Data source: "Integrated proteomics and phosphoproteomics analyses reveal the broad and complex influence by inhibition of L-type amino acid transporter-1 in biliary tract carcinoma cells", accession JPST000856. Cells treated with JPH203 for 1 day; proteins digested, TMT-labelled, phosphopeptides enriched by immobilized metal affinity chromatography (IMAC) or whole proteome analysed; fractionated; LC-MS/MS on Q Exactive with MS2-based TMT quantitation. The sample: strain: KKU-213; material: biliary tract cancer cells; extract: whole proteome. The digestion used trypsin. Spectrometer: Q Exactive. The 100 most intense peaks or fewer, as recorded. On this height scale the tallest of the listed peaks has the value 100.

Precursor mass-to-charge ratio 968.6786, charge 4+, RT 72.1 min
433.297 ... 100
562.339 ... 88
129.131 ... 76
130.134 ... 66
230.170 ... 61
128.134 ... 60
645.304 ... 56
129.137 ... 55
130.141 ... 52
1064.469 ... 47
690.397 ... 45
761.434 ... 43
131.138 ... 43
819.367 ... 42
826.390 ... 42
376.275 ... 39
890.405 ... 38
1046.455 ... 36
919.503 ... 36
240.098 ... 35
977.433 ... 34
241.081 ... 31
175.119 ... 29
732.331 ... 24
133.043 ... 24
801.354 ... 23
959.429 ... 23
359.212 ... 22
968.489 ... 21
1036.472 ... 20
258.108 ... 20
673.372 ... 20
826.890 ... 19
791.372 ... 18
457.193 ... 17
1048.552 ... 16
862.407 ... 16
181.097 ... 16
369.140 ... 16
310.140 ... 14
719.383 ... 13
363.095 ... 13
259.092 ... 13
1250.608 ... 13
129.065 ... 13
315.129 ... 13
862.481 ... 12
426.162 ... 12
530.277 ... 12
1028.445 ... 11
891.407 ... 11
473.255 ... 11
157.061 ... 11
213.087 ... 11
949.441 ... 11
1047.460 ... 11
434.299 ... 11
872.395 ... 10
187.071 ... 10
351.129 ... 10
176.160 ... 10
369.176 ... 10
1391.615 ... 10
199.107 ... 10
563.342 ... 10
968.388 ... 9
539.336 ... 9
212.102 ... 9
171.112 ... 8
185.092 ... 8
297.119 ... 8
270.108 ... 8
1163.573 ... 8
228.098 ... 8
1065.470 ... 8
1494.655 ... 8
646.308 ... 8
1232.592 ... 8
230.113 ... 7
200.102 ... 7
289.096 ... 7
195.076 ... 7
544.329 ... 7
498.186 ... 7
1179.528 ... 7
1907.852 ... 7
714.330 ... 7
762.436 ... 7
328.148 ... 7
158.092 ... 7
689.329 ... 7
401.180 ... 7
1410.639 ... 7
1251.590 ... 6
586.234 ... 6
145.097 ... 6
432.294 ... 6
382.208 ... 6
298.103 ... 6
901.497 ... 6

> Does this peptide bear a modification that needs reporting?
Yes. What should be reported: a TMT 6/10/11-plex tag on the N-terminus, carbamidomethylation on C24 and a TMT 6/10/11-plex tag on K34.

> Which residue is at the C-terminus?
Lysine (K).

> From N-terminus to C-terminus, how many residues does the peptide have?
Its length is 34 residues.

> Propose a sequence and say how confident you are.
(tmt)-EGGGDSSASSPTEEEQEQGEIGAC(cam)SDEGTAQEGK(tmt) (confidence 99%)

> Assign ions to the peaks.
128.13 → tag reporter
129.07 → GA internal
129.13 → tag reporter
129.14 → tag reporter
130.13 → tag reporter
130.14 → tag reporter
131.14 → tag reporter
133.04 → imm. C(cam)
171.11 → IG internal
181.10 → PT-H2O internal
185.09 → SP internal
187.07 → GE internal
199.11 → PT internal
200.10 → AQ internal
212.10 → GTA-H2O internal
230.11 → GTA internal
230.17 → whole tag
240.10 → EQ-H2O internal
241.08 → EE-H2O internal
258.11 → EQ internal
259.09 → EE internal
289.10 → GAC(cam) internal
297.12 → EQG-H2O internal
310.14 → PTE-H2O internal
315.13 → EQG internal
328.15 → PTE internal
359.21 → b1
363.10 → C(cam)SD internal
376.28 → y1
433.30 → y2
434.30 → y2+i
457.19 → PTEE internal
473.26 → b3
530.28 → b4
544.33 → y3-H2O
562.34 → y3
563.34 → y3+i
586.23 → PTEEE internal
645.30 → b5
646.31 → b5+i
673.37 → y4-NH3
690.40 → y4
714.33 → b6-H2O
732.33 → b6
761.43 → y5
762.44 → y5+i
791.37 → a7
801.35 → b7-H2O
819.37 → b7
826.39 → y14²⁺
826.89 → y14²⁺+i
862.41 → a8
862.48 → y6
872.40 → b8-H2O
890.41 → b8
891.41 → b8+i
901.50 → y7-H2O
919.50 → y7
949.44 → a9
959.43 → b9-H2O
977.43 → b9
1036.47 → a10
1046.46 → b10-H2O
1047.46 → b10-H2O+i
1048.55 → y8
1064.47 → b10
1065.47 → b10+i
1163.57 → y9
1232.59 → y10-H2O
1250.61 → y10
1391.62 → b13
1410.64 → y11

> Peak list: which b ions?
b1, b3, b4, b5, b6, b7, b8, b9, b10 and b13.

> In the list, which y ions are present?
y1, y2, y3, y4, y5, y6, y7, y8, y9, y10, y11 and y14.

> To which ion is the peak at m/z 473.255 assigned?
That's b3 at m/z 473.255, in other words the first 3 residues (EGG), charge 1+.